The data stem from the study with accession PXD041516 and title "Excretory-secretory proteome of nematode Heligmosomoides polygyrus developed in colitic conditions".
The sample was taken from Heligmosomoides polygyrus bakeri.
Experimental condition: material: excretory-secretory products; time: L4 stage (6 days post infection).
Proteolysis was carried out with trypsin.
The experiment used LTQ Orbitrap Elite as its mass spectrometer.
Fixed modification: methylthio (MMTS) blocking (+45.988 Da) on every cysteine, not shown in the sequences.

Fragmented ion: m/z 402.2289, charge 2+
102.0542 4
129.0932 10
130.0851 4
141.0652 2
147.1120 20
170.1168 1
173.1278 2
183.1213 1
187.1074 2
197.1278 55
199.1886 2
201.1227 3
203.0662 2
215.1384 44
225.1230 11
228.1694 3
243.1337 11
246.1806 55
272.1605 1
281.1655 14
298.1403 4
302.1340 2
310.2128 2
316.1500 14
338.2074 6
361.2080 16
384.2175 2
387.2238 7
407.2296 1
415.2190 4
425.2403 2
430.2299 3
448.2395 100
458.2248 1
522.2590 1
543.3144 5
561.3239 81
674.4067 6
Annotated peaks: 147.1120 y1 +K, 246.1806 y2 +V, 361.2080 y3 +D, 448.2395 y4 +S, 561.3239 y5 +L, 281.1655 y5^2+, 674.4067 y6 +L, 243.1337 b2 +EL, 130.0851 y1-17, 228.1694 y2-18, 430.2299 y4-18, 543.3144 y5-18, 272.1605 y5-18^2+, 225.1230 b2-18, 338.2074 b3-18, 425.2403 b4-18, 102.0542 a1, 215.1384 a2, 173.1278 internal LS-28, 201.1227 internal LS, 203.0662 internal SD, 298.1403 internal LSD-18, 302.1340 internal SDV, 316.1500 internal LSD, 415.2190 internal LSDV
Peptide call: ELLSDVK (confident, 99%)
Modified residues: none
Chemical formula: C35H62N8O13
Monoisotopic mass: 802.4436 Da
Precursor mass error: -0.5 ppm